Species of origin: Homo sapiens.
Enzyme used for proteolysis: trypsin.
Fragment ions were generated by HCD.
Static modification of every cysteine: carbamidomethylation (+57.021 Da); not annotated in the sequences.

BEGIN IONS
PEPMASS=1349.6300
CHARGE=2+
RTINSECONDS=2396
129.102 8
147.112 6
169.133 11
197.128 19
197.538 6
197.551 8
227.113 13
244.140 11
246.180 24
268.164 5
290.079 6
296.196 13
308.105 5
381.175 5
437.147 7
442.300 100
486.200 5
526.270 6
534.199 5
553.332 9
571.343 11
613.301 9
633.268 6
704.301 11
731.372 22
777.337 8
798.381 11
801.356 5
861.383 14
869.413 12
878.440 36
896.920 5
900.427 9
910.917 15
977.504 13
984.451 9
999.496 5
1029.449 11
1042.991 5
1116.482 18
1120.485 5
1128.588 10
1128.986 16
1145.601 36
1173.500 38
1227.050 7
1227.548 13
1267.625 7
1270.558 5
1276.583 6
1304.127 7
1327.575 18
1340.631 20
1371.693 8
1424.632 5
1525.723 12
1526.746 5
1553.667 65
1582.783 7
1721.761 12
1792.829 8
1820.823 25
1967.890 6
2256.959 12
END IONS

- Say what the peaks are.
  147.112 y1
246.180 y2
442.300 y4
571.343 y5
731.372 y6
878.440 y7
977.504 y8
1145.601 y10
1371.693 y12
1582.783 y15
244.140 b2
526.270 b5
613.301 b6
798.381 b9
869.413 b10
1029.449 b11
1116.482 b12
1173.500 b13
1270.558 b14
1327.575 b15
1424.632 b16
1553.667 b17
777.337 b17++
1721.761 b19
861.383 b19++
1820.823 b20
910.917 b20++
1967.890 b21
984.451 b21++
2256.959 b23
1128.986 b23++
1227.050 b25++
1276.583 b26++
129.102 y1-H2O
553.332 y5-H2O
227.113 b2-NH3
704.301 b16-NH3++
1792.829 a20
1340.631 prec-H2O++
169.133 internal-PV-CO
197.128 internal-PV
268.164 internal-PAV
290.079 internal-CE
296.196 internal-PVV
308.105 internal-FC
381.175 internal-PGPE
437.147 internal-FCE
486.200 internal-CEPV
534.199 internal-FCEP
1227.548 b25++ isotope

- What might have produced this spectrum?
  SRPNASGGAACSGPGPEPAVFCEPVVK
How sure: 0.99
Other possibilities: n/a

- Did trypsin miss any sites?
  No.

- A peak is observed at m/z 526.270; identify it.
  The ion b5 accounts for m/z 526.270: the first 5 residues (SRPNA), charge 1+.

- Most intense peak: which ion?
  m/z 442.300 corresponds to y4, i.e. the last 4 residues (PVVK), charge 1+.